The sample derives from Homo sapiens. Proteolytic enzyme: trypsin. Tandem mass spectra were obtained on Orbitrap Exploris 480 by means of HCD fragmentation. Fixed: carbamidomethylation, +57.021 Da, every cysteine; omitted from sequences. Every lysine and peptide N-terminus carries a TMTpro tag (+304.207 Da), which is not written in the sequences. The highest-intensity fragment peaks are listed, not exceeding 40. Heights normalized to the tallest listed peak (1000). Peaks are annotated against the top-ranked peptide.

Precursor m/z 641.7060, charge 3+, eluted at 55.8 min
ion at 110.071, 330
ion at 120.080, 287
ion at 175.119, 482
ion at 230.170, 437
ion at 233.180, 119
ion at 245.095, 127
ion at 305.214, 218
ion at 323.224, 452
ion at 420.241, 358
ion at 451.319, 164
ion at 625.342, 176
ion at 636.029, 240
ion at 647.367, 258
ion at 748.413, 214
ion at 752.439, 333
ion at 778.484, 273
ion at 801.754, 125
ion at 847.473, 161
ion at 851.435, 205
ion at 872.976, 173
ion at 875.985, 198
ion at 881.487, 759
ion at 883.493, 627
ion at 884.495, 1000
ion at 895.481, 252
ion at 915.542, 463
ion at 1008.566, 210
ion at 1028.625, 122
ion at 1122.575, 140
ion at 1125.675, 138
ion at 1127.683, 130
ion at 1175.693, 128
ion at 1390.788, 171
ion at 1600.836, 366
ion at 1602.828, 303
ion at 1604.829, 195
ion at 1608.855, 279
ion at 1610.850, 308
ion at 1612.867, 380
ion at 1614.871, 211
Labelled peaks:
- 175.119: y1
- 778.484: y4
- 915.542: y5
- 1028.625: y6
- 1175.693: y7
- 1390.788: y9
- 752.439: y10^2
- 420.241: b1
- 647.367: b3
- 748.413: b4
- 895.481: b5
- 1008.566: b6
- 636.029: p-NH3^3
- 110.071: Imm-H
- 120.080: Imm-F
- 305.214: whole tag
Proposed peptide: DINTFIHGNKR [99%]
PTMs: only the fixed ones
Molecular formula: C73[13C]14H141N21[15N]4O23
Error: -1.1 ppm
Cleavages seen: 8 of 10
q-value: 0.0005
Protein match: Angiogenin (ANG, P03950)
Location: 65-75
Species: Homo sapiens
Observed mass: 1922.096 Da